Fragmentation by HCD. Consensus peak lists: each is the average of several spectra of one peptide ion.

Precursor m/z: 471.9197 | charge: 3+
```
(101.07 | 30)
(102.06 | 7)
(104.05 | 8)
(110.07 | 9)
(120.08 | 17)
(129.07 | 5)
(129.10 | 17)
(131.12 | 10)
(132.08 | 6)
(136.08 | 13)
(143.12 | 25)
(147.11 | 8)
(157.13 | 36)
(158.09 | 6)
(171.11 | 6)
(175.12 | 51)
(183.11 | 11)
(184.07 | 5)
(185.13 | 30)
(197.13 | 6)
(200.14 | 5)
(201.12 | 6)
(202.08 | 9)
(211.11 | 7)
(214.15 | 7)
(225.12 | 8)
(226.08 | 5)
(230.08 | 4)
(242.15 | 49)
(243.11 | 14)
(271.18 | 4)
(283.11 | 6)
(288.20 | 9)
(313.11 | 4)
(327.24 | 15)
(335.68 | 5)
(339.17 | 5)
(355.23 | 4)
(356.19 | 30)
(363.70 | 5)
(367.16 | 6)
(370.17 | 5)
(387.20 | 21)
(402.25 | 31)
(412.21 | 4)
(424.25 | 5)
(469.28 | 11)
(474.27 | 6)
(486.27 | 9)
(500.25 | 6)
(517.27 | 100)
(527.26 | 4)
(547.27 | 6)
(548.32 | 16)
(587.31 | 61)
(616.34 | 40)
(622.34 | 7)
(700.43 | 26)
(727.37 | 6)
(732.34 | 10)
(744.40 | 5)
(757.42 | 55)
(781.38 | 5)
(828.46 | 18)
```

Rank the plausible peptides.
* LNQLSNQVDNLR | very strong, 98%

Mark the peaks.
517.27: y4
175.12: y1
616.34: y5
402.25: y3
101.07: Q immonium
356.19: b3
469.28: b4
288.20: y2
211.11: b2-NH3
727.37: y6-NH3
158.09: y1-NH3
500.25: y4-NH3
744.40: y6
363.70: y6-H2O++
339.17: b3-NH3
781.38: b7-NH3
200.14: a2
271.18: y2-NH3